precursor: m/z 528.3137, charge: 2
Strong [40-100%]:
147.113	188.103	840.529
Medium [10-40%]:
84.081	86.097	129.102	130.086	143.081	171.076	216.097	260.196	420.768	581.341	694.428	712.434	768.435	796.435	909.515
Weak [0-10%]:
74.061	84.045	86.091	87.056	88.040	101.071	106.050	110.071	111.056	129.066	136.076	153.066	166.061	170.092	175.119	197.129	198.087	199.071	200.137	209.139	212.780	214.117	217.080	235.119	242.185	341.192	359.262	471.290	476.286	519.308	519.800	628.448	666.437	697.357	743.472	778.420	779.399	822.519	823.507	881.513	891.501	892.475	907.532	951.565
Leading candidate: NTPDRLVLK
Probability correct: 99%
Molecular formula: C46H82N14O14
Precursor mass error: -0.6 ppm
Matched intensity: 78%
Cleavages seen: 7 of 8
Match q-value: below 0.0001
Observed mass: 1054.613 Da
Peak annotations: y1 147.11, y2 260.20, y3 359.26, y5 628.45, y6 743.47, y7 840.53, y7++ 420.77, y8++ 471.29, b2 216.10, b6 697.36, b7 796.44, b8 909.52, y1-H2O 129.10, y1-NH3 130.09, y2-H2O 242.19, y7-H2O 822.52, y7-NH3 823.51, b2-H2O 198.09, b2-NH3 199.07, b7-H2O 778.42, b7-NH3 779.40, b8-H2O 891.50, a1 87.06, a2 188.10, a7 768.44, a8 881.51, parent-H2O++ 519.31, parent-NH3++ 519.80, internal-PDRLV 581.34, internal-PDRLVL 694.43, immonium T 74.06, immonium K-NH3 84.08, immonium L/I 86.10, immonium D 88.04

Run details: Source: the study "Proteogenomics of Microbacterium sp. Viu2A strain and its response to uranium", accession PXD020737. The biological source of the sample is Microbacterium sp. The sample: strain: Viu2A. The proteins underwent trypsin digestion. The instrument in this experiment was Q Exactive HF.